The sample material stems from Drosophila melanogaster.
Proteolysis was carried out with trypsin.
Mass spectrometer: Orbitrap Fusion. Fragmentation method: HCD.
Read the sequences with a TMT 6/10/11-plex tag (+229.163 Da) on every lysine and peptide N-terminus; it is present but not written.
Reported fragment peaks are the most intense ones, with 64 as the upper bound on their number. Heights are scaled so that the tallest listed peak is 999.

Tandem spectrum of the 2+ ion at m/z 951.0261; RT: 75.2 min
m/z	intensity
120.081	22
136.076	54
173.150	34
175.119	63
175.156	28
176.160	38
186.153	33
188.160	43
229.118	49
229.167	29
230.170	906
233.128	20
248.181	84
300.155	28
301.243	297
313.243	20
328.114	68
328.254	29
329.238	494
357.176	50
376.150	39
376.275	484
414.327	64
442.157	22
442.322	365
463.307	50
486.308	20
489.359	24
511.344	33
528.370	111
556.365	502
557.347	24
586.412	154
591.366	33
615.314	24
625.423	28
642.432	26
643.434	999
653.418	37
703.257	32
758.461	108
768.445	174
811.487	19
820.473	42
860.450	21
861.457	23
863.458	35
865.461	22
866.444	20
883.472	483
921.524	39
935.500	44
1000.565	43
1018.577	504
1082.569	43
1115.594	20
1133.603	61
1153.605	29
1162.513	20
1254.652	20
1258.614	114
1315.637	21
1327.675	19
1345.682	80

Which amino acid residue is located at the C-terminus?
Lysine (K).

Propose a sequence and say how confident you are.
VLNPDDPYDGPIK (99%)

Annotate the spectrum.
{"Imm-Y": 136.08, "whole tag": 230.17, "a1": 301.24, "int. PDD": 328.11, "b1": 329.24, "int. DPY": 376.15, "y1": 376.28, "a2": 414.33, "int. NPDD": 442.16, "b2": 442.32, "y2": 489.36, "a3": 528.37, "b3": 556.37, "y3": 586.41, "y4-H2O": 625.42, "y4": 643.43, "b4": 653.42, "int. PDDPYD": 703.26, "y5": 758.46, "b5": 768.45, "b6-H2O": 865.46, "b6-NH3": 866.44, "b6": 883.47, "y6": 921.52, "y7-H2O": 1000.57, "y7": 1018.58, "y8-H2O": 1115.59, "y8": 1133.60, "b9": 1258.61, "b10": 1315.64, "y10-H2O": 1327.68, "y10": 1345.68}